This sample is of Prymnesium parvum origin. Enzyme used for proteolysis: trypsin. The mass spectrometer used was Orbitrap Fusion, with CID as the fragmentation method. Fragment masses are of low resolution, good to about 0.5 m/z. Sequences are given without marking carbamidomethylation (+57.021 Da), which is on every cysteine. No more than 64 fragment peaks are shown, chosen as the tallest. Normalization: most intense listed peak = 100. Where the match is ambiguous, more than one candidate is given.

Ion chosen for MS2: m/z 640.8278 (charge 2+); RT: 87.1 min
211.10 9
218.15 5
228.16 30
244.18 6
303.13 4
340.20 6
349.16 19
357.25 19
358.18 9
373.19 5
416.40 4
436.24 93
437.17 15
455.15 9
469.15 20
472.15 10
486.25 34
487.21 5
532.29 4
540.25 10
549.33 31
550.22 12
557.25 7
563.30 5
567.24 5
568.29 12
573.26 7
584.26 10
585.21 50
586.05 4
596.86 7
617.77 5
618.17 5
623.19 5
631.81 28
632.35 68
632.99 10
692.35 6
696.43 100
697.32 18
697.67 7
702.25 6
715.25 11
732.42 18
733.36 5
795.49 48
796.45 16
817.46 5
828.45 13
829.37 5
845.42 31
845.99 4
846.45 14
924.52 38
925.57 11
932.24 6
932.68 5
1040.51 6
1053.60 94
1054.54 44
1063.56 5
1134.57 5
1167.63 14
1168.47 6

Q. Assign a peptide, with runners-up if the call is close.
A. INEEVFISMAK (confidence 99%)

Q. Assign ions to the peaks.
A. y2 218.15; y3 349.16; y4 436.24; y5 549.33; y6 696.43; y7 795.49; y8 924.52; y9 1053.60; y10 1167.63; y10^2+ 584.26; b2 228.16; b3 357.25; b4 486.25; b5 585.21; b6 732.42; b7 845.42; b9 1063.56; b10 1134.57; y5-NH3 532.29; b2-NH3 211.10; b3-NH3 340.20; b4-NH3 469.15; b5-H2O 567.24; b5-NH3 568.29; b7-NH3 828.45; a5 557.25; a7 817.46; precursor-H2O^2+ 631.81; y4 isotope 437.17; b4 isotope 487.21; y5 isotope 550.22; b5 isotope 586.05; y6 isotope 697.32; b6 isotope 733.36; y7 isotope 796.45; b7-NH3 isotope 829.37; y8 isotope 925.57; y9 isotope 1054.54; y10 isotope 1168.47

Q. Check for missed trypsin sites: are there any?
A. Zero.

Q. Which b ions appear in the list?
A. b2, b3, b4, b5, b6, b7, b9 and b10.

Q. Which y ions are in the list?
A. y2, y3, y4, y5, y6, y7, y8, y9 and y10.

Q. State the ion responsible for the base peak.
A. That's y6 at m/z 696.43, in other words the last 6 residues (FISMAK), charge 1+.